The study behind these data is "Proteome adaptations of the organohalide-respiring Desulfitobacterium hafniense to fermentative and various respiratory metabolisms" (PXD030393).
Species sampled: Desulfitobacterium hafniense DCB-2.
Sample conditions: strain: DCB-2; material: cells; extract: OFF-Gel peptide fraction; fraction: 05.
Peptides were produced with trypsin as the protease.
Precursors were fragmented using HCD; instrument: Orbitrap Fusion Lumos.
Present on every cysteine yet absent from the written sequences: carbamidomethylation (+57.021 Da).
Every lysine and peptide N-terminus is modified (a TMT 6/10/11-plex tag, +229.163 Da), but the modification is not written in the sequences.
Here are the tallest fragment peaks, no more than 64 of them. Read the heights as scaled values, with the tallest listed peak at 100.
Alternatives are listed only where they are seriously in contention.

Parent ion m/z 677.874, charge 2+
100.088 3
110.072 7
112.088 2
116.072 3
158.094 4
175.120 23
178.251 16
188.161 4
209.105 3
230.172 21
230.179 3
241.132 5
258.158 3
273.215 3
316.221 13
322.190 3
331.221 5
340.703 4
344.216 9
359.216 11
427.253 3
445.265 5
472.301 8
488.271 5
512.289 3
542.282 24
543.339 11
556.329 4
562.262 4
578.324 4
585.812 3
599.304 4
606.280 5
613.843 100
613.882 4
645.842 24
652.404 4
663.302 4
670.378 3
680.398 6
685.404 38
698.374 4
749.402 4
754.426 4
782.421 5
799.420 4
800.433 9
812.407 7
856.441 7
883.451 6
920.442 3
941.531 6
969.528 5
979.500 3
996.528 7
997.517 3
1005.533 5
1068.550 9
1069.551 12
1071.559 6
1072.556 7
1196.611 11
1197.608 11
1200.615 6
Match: EIAHLGSNER, secure, 99%
Theoretical neutral mass: 1353.7204 Da
From protein: PAS modulated sigma54 specific transcriptional regulator, Fis family (Dhaf_1727, B8FPV9)
Taxon: Desulfitobacterium hafniense
Identified fragments: 175.120 [y1]; 230.172 [intact tag]; 543.339 [b3]; 359.216 [b1]; 472.301 [b2]; 110.072 [immonium H]; 996.528 [y9]; 812.407 [y7]; 680.398 [b4]; 883.451 [y8]; 331.221 [a1]; 652.404 [a4]; 562.262 [y5]; 158.094 [y1-17]; 979.500 [y9-17]; 112.088 [immonium R-17]